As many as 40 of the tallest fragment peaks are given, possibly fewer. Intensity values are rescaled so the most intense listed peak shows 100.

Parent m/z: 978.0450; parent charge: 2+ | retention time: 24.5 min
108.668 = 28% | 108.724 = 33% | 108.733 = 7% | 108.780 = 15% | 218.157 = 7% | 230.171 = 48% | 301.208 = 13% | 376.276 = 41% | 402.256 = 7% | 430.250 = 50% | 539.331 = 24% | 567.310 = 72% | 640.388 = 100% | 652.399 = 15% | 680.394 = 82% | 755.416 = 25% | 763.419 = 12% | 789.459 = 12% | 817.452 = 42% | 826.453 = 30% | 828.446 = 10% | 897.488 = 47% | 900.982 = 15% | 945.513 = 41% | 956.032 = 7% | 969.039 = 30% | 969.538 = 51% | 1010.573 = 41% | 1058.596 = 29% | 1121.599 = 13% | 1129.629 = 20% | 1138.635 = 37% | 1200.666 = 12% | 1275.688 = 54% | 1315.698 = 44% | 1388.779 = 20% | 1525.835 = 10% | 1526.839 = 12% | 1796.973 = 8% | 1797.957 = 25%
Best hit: (tmt)-AQ(deam)HLHQLAADTYK(tmt), probability 99%
Elemental formula: C82[13C]8H141N21[15N]2O25; Matched intensity: 85%; Backbone bonds with an ion: 11 of 12; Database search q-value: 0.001; Protein: Somatotropin (Gh1, P01244); Protein's organism: Rattus norvegicus; Residues the ladder does not order: T11-Y12
Labelled peaks:
* 376.28 = y(1) +K(tmt)
* 640.39 = y(3) +TY
* 755.42 = y(4) +D
* 826.45 = y(5) +A
* 897.49 = y(6) +A
* 1010.57 = y(7) +L
* 1138.64 = y(8) +Q
* 1275.69 = y(9) +H
* 1388.78 = y(10) +L
* 1525.84 = y(11) +H
* 763.42 = y(11)++
* 301.21 = b(1) +(tmt)-A
* 430.25 = b(2) +Q(deam)
* 567.31 = b(3) +H
* 680.39 = b(4) +L
* 817.45 = b(5) +H
* 945.51 = b(6) +Q
* 1058.60 = b(7) +L
* 1129.63 = b(8) +A
* 1200.67 = b(9) +A
* 1315.70 = b(10) +D
* 1121.60 = y(8)-NH3
* 402.26 = a(2)
* 652.40 = a(4)
* 789.46 = a(5)
* 969.04 = prec-H2O++
* 969.54 = prec-NH3++
* 230.17 = whole tag
* 1526.84 = y(11) iso1

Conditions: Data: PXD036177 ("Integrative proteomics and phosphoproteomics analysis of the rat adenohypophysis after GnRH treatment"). Organism: Rattus norvegicus. Conditions of this sample: material: adenohypophysis; multiplexed conditions: negative control and GnRH (gonadorelin) treated. Proteins were subjected to digestion with trypsin. For these measurements the instrument was Q Exactive HF and fragmentation was done by HCD.